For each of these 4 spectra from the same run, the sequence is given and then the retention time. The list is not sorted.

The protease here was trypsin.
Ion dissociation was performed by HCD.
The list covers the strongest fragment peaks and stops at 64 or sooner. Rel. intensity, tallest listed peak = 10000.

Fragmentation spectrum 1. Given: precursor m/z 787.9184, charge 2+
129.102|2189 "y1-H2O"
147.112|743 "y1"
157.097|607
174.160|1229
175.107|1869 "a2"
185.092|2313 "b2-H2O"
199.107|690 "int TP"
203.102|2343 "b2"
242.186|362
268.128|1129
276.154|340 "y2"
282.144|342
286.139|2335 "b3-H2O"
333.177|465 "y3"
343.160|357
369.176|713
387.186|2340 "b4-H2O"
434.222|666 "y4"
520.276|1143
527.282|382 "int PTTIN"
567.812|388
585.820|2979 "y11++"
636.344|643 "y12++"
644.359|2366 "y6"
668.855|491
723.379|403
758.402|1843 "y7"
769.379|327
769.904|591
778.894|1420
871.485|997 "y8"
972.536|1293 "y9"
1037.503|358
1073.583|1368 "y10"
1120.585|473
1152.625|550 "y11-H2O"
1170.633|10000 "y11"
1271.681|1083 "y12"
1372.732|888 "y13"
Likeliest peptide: TTTTPTTINPLTGEK 0.99
RT: 45.4 min

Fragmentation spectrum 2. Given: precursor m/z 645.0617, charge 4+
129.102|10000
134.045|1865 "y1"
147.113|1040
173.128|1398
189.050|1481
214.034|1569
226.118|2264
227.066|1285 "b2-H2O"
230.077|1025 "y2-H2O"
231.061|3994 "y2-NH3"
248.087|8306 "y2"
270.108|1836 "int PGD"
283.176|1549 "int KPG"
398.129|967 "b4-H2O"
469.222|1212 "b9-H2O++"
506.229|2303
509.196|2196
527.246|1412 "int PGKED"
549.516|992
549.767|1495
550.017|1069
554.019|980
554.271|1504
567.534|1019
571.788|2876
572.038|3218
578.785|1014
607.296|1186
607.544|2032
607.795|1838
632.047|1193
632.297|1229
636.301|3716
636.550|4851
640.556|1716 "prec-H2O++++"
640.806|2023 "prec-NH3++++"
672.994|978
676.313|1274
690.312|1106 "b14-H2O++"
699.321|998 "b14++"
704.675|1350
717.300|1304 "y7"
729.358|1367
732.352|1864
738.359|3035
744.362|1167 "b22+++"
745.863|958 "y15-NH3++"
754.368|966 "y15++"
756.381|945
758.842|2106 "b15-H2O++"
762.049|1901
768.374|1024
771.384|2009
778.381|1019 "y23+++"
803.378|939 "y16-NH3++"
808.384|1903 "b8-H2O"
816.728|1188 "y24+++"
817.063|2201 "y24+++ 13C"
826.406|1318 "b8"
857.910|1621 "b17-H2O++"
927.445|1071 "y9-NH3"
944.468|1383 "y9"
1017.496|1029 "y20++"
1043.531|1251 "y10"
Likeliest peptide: EDGNKPGKEDGNGVHVVKPGDTVND 0.99
RT: 29.0 min

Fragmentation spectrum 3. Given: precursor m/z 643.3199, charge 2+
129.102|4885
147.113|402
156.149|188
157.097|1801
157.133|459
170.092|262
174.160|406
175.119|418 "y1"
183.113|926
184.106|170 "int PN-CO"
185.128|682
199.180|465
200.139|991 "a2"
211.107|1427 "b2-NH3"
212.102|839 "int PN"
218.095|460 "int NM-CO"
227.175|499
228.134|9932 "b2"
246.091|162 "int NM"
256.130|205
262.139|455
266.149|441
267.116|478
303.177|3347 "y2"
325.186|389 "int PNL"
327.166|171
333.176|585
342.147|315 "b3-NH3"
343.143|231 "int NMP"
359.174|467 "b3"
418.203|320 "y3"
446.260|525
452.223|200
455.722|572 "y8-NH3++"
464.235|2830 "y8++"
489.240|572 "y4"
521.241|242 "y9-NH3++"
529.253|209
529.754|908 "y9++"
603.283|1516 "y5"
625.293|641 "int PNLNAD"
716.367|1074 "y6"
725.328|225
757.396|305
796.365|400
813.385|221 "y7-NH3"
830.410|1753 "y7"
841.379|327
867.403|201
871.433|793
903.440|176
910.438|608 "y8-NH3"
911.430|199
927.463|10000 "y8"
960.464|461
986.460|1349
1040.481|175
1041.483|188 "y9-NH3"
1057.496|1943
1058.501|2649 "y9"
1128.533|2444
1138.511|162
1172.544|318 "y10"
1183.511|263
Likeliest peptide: LNMPNLNADQR 0.99
RT: 45.8 min

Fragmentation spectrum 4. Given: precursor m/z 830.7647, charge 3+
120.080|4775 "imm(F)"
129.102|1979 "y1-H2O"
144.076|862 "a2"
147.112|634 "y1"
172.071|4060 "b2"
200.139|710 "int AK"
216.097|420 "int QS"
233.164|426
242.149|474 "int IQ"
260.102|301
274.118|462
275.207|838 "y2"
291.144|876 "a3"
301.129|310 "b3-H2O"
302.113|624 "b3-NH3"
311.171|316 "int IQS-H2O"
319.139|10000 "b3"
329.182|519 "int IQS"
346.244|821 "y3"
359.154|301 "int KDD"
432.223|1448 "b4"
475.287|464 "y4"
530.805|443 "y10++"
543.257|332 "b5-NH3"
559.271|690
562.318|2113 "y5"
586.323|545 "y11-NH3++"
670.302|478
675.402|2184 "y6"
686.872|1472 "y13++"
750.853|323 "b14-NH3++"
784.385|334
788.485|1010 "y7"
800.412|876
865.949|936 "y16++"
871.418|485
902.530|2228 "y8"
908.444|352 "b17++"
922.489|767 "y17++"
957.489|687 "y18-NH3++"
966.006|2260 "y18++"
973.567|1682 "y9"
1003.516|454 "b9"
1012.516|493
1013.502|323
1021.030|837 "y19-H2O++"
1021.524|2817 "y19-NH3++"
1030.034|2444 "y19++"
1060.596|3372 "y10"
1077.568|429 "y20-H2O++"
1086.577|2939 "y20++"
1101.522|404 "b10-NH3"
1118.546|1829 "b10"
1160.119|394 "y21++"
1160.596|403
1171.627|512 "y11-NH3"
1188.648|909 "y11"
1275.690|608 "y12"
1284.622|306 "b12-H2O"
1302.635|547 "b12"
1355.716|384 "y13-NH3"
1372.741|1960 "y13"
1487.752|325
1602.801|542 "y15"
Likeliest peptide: NGFIQSLKDDPSQSANLLSEAKK 0.99
RT: 52.4 min